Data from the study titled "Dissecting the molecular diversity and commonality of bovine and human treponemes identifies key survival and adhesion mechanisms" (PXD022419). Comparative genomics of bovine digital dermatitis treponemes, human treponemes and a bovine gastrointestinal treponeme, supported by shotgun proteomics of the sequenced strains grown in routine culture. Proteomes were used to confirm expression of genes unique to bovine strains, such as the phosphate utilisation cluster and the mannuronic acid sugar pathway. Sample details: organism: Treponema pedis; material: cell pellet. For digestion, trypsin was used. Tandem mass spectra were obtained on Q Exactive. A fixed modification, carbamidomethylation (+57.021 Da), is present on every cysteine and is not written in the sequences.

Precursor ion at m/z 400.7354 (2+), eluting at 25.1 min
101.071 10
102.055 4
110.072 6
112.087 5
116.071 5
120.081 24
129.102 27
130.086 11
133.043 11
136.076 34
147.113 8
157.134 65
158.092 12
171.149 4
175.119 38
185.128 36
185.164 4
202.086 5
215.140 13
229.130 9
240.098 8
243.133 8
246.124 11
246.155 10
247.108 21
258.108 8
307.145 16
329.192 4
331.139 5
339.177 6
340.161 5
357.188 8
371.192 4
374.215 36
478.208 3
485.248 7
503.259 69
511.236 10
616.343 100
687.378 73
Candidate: LALEQAR [confident]
Elemental formula: C34H61N11O11; Monoisotopic mass: 799.4552 Da; Mass error: +1.3 ppm; Source protein: DUF2764 family protein (TPE_1504, S6A8K7); Location: 74-80
Identified fragments: [(101.071, "Q immonium"), (102.055, "E immonium"), (112.087, "R-17 immonium"), (157.134, "a(2)"), (158.092, "y(1)-17"), (175.119, "y(1)"), (185.128, "b(2)"), (215.140, "int. LE-28"), (229.130, "y(2)-17"), (240.098, "int. EQ-18"), (243.133, "int. LE"), (246.155, "y(2)"), (258.108, "int. EQ"), (357.188, "y(3)-17"), (371.192, "int. LEQ"), (374.215, "y(3)"), (485.248, "y(4)-18"), (503.259, "y(4)"), (616.343, "y(5)"), (687.378, "y(6)")]